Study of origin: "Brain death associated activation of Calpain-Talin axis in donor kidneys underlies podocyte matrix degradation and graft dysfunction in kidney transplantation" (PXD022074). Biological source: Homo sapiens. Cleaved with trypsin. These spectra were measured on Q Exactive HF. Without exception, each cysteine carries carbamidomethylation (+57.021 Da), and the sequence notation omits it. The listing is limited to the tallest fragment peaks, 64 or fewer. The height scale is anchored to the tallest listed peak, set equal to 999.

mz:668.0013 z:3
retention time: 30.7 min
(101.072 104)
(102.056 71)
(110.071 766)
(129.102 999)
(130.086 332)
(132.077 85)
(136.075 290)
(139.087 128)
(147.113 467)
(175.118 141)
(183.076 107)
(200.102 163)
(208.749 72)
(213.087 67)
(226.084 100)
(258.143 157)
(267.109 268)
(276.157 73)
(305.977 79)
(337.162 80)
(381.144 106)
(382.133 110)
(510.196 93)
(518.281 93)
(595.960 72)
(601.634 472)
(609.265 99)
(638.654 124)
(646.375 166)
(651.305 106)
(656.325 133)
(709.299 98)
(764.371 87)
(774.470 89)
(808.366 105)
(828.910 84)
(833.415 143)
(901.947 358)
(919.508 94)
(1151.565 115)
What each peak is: 147.113 = y1, 276.157 = y2, 518.281 = y4, 646.375 = y5, 774.470 = y6, 833.415 = y13++, 901.947 = y14++, 601.634 = y14+++, 200.102 = b2, 337.162 = b3, 709.299 = b6, 808.366 = b7, 129.102 = y1-H2O, 130.086 = y1-NH3, 258.143 = y2-H2O, 183.076 = b2-NH3, 267.109 = internal HE, 382.133 = internal HED, 510.196 = internal QHED, 101.072 = imm(Q), 102.056 = imm(E), 110.071 = imm(H), 136.075 = imm(Y)
Sequence: AQHEDQVEQYKKELEK (99%)
Share of listed intensity explained: 77% | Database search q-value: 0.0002 | From protein: Prelamin-A/C (LMNA, P02545) | Protein positions: 250-265 | Protein's organism: Homo sapiens | Stretches of unproven order: A1-Q2, E4-Q6, E8-Y10, E13-L14